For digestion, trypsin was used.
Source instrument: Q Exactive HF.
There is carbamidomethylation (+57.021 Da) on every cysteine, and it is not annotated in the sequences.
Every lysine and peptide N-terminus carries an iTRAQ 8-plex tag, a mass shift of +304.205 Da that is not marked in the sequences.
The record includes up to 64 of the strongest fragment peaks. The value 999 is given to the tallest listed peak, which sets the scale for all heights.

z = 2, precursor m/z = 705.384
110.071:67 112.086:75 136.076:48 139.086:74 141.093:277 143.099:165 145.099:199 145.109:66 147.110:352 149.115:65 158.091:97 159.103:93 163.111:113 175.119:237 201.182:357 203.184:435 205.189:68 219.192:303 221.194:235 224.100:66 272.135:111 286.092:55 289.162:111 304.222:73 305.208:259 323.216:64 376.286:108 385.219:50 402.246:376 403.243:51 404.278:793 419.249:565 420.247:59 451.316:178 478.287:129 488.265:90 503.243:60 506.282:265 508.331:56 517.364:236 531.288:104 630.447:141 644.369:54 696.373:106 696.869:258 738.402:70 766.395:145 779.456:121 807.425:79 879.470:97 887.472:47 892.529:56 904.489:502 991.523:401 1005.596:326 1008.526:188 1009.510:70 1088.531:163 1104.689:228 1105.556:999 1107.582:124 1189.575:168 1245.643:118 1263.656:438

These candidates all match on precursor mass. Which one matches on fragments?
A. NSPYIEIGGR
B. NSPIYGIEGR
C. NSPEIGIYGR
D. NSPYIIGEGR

It's A: NSPYIEIGGR. Matched b and y ions by option: 12 for A, 7 for B, 6 for C and 9 for D.

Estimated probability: 0.99
Ion assignments: 112.086 imm. R-NH3 | 136.076 imm. Y | 158.091 y1-NH3 | 175.119 y1 | 272.135 y3-NH3 | 289.162 y3 | 385.219 y4-NH3 | 402.246 y4 | 419.249 b1 | 478.287 a2 | 506.282 b2 | 531.288 y5 | 644.369 y6 | 696.373 precursor-H2O++ | 696.869 precursor-NH3++ | 738.402 a4 | 766.395 b4 | 807.425 y7 | 887.472 y8-NH3 | 904.489 y8 | 991.523 y9 | 1008.526 b6